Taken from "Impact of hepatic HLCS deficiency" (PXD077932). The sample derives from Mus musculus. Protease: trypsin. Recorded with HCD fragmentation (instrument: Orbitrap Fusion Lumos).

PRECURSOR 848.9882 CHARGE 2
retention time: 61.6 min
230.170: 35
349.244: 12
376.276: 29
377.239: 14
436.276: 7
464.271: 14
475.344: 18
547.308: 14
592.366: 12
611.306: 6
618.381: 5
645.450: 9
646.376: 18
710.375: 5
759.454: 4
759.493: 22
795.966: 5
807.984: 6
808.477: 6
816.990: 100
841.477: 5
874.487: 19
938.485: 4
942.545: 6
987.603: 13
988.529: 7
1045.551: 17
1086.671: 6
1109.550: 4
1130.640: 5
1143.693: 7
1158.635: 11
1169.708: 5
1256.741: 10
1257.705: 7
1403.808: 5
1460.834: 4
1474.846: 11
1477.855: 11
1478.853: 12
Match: [TMT6plex]-FSM[Oxidation]VIDNGIVK[TMT6plex]
Est. probability: 0.99
Modified residues: a TMT 6/10/11-plex tag on the N-terminus, oxidation on M3 and a TMT 6/10/11-plex tag on K11; Formula: C71[13C]8H131N15[15N]2O21S; Precursor error: -1.0 ppm; Share of listed intensity explained: 80%; Cleavages seen: 9 of 10; Neutral mass: 1695.962 Da
Fragment ions:
y1 376.28
y2 475.34
y4 645.45
y5 759.49
y7 987.60
y8 1086.67
b1 377.24
b2 464.27
b3 611.31
b4 710.38
b6 938.49
b8 1109.55
y9-64 1169.71
y10-64 1256.74
b3-64 547.31
b4-64 646.38
b6-64 874.49
b7-64 988.53
b8-64 1045.55
b9-64 1158.64
b10-64 1257.71
a1 349.24
a2 436.28
parent-64^2+ 816.99
cleaved tag 230.17